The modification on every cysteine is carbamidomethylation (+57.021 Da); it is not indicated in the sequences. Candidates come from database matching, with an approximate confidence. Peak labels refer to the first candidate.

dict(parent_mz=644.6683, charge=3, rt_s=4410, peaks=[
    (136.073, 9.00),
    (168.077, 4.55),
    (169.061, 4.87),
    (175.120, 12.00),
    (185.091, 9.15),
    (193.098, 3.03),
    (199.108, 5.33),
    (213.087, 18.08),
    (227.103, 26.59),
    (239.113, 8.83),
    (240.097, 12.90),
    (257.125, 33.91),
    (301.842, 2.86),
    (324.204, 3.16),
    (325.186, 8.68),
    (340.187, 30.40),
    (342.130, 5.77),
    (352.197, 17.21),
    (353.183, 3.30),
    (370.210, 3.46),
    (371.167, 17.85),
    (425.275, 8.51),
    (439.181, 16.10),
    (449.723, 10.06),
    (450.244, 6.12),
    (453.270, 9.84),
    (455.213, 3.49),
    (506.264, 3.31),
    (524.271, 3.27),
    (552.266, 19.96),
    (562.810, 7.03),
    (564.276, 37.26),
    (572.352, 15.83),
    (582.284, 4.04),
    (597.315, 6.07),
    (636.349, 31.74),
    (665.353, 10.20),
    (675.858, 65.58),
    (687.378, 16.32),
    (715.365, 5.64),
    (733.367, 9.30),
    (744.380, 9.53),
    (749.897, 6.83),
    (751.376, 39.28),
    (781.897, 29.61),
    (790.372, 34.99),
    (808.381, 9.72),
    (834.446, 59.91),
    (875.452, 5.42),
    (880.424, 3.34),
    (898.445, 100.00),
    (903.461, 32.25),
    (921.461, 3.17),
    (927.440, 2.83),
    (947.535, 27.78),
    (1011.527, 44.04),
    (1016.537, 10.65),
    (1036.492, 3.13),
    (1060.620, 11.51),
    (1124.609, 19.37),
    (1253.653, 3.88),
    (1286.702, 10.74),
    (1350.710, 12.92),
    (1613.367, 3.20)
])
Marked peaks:
- 168.077: b2-18
- 169.061: b2-17
- 175.120: y1
- 185.091: int. PD-28
- 199.108: int. PE-28
- 213.087: int. PD
- 227.103: int. PE
- 239.113: b3-18
- 240.097: b3-17
- 257.125: b3
- 340.187: int. PEL
- 342.130: int. DPE
- 352.197: b4-18
- 353.183: b4-17
- 370.210: b4
- 439.181: int. PDPE
- 449.723: y7^2
- 450.244: y3
- 453.270: int. PELI
- 455.213: int. DPEL
- 506.264: y8^2
- 552.266: int. PDPEL
- 562.810: y9^2
- 564.276: b6-18
- 572.352: y5-64
- 582.284: b6
- 636.349: y5
- 665.353: int. PDPELI
- 675.858: y11^2
- 687.378: y6-64
- 715.365: int. PELIFD
- 733.367: y12^2
- 749.897: y13-64^2
- 751.376: y6
- 781.897: y13^2
- 790.372: b8-18
- 808.381: b8
- 834.446: y7-64
- 880.424: y7-18
- 898.445: y7
- 903.461: b9-18
- 921.461: b9
- 947.535: y8-64
- 1011.527: y8
- 1016.537: b10-18
- 1060.620: y9-64
- 1124.609: y9
- 1253.653: y10
- 1286.702: y11-64
- 1350.710: y11
Sequences that fit:
#1 QGALPDPELIFDSVM(ox)KR: high
Modified residues: oxidation on M15
Elemental formula: C85H138N22O27S
Share of listed intensity explained: 91%
Backbone bonds with an ion: 12 of 16
Source protein: Linoleate diol synthase (SMACR_09193, A0A8S9A3N1)
Protein positions: 210-226
Species: Sordaria macrospora
Order not shown by the fragments: Q1-A3, S13-V14, M15-K16

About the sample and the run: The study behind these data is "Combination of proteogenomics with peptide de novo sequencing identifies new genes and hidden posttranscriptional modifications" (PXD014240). Species sampled: Sordaria macrospora. Enzyme: trypsin.